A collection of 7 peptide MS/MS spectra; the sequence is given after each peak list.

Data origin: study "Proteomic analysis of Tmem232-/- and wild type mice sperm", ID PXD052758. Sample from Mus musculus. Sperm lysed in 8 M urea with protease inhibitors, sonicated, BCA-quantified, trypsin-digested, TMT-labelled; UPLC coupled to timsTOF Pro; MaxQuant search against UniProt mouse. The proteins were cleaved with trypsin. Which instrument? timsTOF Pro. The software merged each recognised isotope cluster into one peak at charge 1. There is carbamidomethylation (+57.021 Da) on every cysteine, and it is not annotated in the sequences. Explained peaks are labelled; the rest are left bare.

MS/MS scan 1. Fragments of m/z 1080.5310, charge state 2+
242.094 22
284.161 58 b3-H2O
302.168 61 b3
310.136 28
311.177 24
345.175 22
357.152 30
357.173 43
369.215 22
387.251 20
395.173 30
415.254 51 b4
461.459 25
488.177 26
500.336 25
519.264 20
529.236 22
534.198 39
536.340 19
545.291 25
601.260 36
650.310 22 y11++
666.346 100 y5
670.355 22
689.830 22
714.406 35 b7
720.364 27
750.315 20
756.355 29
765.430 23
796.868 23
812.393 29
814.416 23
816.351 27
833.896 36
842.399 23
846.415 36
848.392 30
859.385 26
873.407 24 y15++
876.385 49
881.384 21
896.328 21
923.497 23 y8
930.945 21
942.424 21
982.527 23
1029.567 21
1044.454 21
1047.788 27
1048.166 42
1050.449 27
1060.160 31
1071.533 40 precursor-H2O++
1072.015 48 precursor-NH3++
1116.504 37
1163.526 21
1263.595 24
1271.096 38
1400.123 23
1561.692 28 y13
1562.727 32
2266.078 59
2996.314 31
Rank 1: TTVLLADM(ox)NDFGTVNEIYK
ID confidence: 90%

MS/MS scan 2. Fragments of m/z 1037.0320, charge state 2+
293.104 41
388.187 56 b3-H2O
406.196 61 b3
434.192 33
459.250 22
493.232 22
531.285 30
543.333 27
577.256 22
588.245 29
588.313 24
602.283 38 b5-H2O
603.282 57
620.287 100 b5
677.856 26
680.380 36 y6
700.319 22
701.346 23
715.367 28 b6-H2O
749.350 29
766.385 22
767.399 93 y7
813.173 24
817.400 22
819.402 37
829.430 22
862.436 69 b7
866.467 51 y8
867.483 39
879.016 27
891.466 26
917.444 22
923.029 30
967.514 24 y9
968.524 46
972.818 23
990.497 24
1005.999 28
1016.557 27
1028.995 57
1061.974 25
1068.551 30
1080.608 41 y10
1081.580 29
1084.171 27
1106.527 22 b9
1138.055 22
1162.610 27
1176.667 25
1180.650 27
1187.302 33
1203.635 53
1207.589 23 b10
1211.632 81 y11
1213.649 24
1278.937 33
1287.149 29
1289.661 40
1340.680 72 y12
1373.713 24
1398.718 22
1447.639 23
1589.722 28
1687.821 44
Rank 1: EYIVDLEMLTVSSIGTFR
ID confidence: 99%

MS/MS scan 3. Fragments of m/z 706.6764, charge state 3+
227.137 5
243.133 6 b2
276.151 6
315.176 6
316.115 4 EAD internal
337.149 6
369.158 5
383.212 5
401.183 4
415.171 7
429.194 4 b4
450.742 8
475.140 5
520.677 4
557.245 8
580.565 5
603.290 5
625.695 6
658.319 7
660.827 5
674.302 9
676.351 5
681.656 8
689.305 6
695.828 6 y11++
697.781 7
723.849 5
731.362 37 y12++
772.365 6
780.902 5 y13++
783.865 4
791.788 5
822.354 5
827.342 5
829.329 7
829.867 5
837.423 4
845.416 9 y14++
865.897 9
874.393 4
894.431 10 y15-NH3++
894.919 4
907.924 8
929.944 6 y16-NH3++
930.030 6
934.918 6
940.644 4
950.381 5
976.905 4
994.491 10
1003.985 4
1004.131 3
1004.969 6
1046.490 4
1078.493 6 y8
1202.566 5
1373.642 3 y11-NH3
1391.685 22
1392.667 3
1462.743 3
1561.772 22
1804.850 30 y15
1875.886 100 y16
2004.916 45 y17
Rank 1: LEADEVAAQLERCDKENK
ID confidence: 90%

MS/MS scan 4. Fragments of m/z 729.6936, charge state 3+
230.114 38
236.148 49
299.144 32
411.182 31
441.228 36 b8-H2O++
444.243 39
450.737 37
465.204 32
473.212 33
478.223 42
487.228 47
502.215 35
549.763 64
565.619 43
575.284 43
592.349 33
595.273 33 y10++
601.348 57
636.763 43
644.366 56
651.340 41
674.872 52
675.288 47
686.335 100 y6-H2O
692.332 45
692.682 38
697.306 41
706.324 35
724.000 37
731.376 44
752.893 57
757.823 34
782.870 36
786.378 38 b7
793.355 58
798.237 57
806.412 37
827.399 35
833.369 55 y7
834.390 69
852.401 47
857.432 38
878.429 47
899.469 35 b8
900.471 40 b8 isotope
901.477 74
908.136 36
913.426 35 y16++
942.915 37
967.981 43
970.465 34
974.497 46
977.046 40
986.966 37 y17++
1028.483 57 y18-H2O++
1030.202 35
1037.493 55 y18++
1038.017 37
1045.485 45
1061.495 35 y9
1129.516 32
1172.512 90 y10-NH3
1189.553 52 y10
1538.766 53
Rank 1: LTFDTHALVQDLETHGFDK
ID confidence: 90%

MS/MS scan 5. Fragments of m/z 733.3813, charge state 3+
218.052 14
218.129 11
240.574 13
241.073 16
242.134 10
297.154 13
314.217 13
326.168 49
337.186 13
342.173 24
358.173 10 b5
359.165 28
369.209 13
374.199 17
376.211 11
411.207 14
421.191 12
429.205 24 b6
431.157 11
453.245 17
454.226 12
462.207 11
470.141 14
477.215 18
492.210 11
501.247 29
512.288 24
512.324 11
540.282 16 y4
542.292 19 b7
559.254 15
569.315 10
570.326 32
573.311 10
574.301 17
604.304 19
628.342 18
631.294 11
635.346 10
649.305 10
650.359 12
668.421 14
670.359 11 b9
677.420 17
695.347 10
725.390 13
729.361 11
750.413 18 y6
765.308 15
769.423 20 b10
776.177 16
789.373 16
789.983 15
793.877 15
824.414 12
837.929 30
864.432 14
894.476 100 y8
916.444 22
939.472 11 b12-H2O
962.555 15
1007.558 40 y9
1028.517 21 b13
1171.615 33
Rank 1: SAAAGALAGVMGAYLGSPIYMVK
ID confidence: 90%

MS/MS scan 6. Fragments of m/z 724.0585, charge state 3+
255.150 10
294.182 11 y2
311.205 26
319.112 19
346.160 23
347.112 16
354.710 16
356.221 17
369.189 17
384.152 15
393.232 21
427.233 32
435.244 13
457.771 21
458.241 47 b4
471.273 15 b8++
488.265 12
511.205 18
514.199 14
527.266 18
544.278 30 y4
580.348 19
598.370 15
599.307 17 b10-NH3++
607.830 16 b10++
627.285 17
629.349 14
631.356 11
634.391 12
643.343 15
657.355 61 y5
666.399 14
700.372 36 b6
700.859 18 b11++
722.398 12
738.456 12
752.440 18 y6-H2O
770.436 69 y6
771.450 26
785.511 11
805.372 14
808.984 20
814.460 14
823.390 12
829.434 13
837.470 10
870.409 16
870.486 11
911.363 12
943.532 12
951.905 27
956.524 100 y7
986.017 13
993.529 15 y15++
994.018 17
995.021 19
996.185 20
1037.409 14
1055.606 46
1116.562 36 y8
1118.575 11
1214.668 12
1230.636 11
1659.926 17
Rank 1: ALCIKNIQLCWILSYFK
ID confidence: 99%

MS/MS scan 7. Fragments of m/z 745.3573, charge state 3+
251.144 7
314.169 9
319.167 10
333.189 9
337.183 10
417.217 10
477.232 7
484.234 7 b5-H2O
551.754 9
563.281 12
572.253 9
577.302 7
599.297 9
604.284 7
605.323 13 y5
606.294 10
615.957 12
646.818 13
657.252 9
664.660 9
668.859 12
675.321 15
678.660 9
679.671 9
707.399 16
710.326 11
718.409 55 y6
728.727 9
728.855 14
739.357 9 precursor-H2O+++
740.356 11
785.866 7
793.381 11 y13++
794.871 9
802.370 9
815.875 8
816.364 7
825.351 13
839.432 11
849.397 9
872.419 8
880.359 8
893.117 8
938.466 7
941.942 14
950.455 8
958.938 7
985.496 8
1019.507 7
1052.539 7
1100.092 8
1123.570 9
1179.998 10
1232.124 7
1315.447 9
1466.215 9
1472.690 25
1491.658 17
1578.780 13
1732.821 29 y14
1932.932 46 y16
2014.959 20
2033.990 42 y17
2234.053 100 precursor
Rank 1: EATSLFNKDDEEHLLETSR
ID confidence: 90%